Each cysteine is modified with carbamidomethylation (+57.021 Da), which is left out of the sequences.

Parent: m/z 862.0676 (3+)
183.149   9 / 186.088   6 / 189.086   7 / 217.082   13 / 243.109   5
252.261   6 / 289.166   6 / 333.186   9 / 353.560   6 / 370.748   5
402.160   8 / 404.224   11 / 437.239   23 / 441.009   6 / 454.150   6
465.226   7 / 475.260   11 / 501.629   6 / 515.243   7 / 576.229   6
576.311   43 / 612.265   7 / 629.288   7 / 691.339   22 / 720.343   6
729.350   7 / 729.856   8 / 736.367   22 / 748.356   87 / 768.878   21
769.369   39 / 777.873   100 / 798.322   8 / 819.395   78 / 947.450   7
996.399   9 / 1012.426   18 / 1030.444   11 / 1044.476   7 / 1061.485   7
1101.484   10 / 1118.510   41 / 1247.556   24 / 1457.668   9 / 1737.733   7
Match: SEGQLNGETNPPIEGNQAGDTAASAR 99%
PTMs: none | Calculated mass: 2583.1797 Da | Precursor mass error: +0.5 ppm | Explained intensity: 87% | Backbone bonds with an ion: 17 of 25 | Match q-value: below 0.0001 | Protein match: Protein SON (Son, Q9QX47) | Location: 29-54 | Species: Mus musculus
Assignments:
183.149   9 <unassigned> / 186.088   6 <internal GQ> / 189.086   7 <a2> / 217.082   13 <b2> / 243.109   5 <internal NQ>
252.261   6 <unassigned> / 289.166   6 <unassigned> / 333.186   9 <y3> / 353.560   6 <unassigned> / 370.748   5 <unassigned>
402.160   8 <b4> / 404.224   11 <y4> / 437.239   23 <internal PPIE> / 441.009   6 <unassigned> / 454.150   6 <unassigned>
465.226   7 <y10-H2O++> / 475.260   11 <y5> / 501.629   6 <unassigned> / 515.243   7 <b5> / 576.229   6 <unassigned>
576.311   43 <y6> / 612.265   7 <b6-NH3> / 629.288   7 <b6> / 691.339   22 <y7> / 720.343   6 <y15-H2O++>
729.350   7 <y15++> / 729.856   8 <y15++ M+1> / 736.367   22 <unassigned> / 748.356   87 <y8> / 768.878   21 <y16-H2O++>
769.369   39 <y16-NH3++> / 777.873   100 <y16++> / 798.322   8 <b8-NH3> / 819.395   78 <y9> / 947.450   7 <y10>
996.399   9 <unassigned> / 1012.426   18 <b10-H2O> / 1030.444   11 <b10> / 1044.476   7 <y11-NH3> / 1061.485   7 <y11>
1101.484   10 <y12-NH3> / 1118.510   41 <y12> / 1247.556   24 <y13> / 1457.668   9 <unassigned> / 1737.733   7 <unassigned>

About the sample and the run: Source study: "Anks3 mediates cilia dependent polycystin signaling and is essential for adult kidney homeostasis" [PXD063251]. Sample origin: Mus musculus. Recorded for this sample: strain: Pkd1 flox/flox; Pax8rtTA; TetOCre; material: primary kidney cell culture; extract: anti-Anks3 immunoprecipitate, 75 kDa gel band. The proteins were cleaved with trypsin. The data come from Q Exactive Plus.